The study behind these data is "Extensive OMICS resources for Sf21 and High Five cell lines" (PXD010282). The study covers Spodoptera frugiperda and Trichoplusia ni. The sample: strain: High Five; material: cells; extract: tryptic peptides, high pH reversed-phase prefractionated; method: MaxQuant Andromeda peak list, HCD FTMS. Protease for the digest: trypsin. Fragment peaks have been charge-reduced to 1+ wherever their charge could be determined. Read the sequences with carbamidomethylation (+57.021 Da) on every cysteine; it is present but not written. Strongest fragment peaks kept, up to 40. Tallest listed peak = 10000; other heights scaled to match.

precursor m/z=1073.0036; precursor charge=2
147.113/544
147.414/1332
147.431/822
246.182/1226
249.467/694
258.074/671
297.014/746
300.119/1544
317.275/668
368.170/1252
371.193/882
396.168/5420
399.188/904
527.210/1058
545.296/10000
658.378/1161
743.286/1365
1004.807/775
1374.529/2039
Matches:
  [Gln->pyro-Glu]-QFHMTDM[Oxidation]LNAADIIPSDVK (prob. 90%)
Mass error: +0.4 ppm; Intensity explained: 77%; Cleavages seen: 7 of 18; Organism: Trichoplusia ni; Neutral mass: 2143.993 Da; Order taken from the database: Q1-H3, T5-D6, M7-I13, P15-D17
Assignments:
- 147.113: y1
- 246.182: y2
- 545.296: y5
- 658.378: y6
- 396.168: b3
- 527.210: b4
- 743.286: b6
- 368.170: a3
- 300.119: int. PSD
- 371.193: int. AADI
- 399.188: int. PSDV